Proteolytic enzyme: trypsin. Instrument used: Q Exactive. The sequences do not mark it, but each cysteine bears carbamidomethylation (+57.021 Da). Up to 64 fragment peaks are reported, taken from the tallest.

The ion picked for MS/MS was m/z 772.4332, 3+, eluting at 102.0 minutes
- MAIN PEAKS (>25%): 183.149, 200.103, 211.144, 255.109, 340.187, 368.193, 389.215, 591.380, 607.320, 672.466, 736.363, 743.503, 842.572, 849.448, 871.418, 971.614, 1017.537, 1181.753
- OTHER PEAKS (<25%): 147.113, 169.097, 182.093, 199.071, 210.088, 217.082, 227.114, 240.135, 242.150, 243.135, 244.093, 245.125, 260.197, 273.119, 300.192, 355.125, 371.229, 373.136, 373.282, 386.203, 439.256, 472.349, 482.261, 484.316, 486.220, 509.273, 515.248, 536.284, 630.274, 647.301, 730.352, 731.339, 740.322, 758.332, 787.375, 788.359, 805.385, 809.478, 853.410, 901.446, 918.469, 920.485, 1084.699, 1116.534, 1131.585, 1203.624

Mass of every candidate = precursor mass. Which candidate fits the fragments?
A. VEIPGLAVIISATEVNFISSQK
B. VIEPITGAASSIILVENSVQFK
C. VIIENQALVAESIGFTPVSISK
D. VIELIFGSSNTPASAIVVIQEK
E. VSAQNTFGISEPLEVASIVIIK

The answer is E. b and y ion matches: 2 for A, 2 for B, 1 for C, 1 for D and 14 for E.

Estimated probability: 99%
Annotation: 147.113 = y(1) +K, 260.197 = y(2) +I, 373.282 = y(3) +I, 472.349 = y(4) +V, 672.466 = y(6) +SI, 743.503 = y(7) +A, 842.572 = y(8) +V, 971.614 = y(9) +E, 1084.699 = y(10) +L, 1181.753 = y(11) +P, 591.380 = y(11)^2+, 386.203 = b(4), 805.385 = b(8), 918.469 = b(9) +I, 169.097 = b(2)-H2O, 240.135 = b(3)-H2O, 368.193 = b(4)-H2O, 730.352 = b(7)-H2O, 731.339 = b(7)-NH3, 787.375 = b(8)-H2O, 788.359 = b(8)-NH3, 901.446 = b(9)-NH3, 1116.534 = b(11)-H2O, 183.149 = internal PL-CO, 199.071 = internal SE-H2O, 200.103 = internal AQ, 211.144 = internal PL, 217.082 = internal SE, 243.135 = internal LE, 300.192 = internal SIV, 340.187 = internal EPL, 371.229 = internal VASI, 439.256 = internal PLEV